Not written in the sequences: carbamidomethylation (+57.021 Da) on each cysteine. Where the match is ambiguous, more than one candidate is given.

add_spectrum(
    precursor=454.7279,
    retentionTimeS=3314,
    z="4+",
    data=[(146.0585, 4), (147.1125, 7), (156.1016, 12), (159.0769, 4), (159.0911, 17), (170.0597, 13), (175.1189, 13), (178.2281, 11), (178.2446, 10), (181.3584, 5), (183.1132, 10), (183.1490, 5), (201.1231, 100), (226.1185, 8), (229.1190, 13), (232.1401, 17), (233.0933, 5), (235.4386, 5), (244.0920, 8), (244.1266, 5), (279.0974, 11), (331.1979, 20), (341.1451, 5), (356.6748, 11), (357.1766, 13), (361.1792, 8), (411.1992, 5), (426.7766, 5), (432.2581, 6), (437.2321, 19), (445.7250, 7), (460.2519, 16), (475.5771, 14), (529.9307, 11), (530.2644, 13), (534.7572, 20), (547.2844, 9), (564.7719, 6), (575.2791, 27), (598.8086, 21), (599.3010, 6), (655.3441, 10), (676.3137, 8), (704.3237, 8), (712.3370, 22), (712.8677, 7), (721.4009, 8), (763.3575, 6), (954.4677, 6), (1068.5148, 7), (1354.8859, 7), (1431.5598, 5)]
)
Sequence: DIYDLKDQIHDVEGR - 0.99
Formula: C78H122N22O28
Theoretical neutral mass: 1814.8799 Da
Share of listed intensity explained: 62%
Bond coverage: 11 of 14
Order taken from the database: D1-I2, D7-I9
Marked peaks:
  201.1231 a2
  575.2791 y5
  712.3370 y6
  598.8086 y10++
  534.7572 y9++
  437.2321 y11+++
  232.1401 y2
  460.2519 y4
  475.5771 y12+++
  229.1190 b2
  175.1189 y1
  530.2644 y13+++ M+1
  357.1766 internal DQI
  356.6748 y6++
  279.0974 internal YD
  529.9307 y13+++
  655.3441 y11++
  244.0920 internal DQ
  361.1792 y3
  1068.5148 y9
  712.8677 y12++

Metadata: organism=Mus musculus. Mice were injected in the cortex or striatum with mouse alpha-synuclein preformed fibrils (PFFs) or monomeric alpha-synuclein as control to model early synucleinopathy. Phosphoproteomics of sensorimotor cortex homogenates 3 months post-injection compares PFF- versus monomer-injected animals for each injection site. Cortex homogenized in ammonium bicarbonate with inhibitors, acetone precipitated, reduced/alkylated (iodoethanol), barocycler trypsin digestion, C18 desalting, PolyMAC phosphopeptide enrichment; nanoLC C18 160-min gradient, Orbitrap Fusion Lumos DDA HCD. Sample conditions: strain: C57; material: sensorimotor cortex homogenate; treatment: alpha-synuclein preformed fibrils; time: 3 months post-injection; extract: phosphopeptide enrichment (PolyMAC). The protease used was trypsin. Fragmentation was carried out by HCD, with Orbitrap Fusion Lumos as the instrument.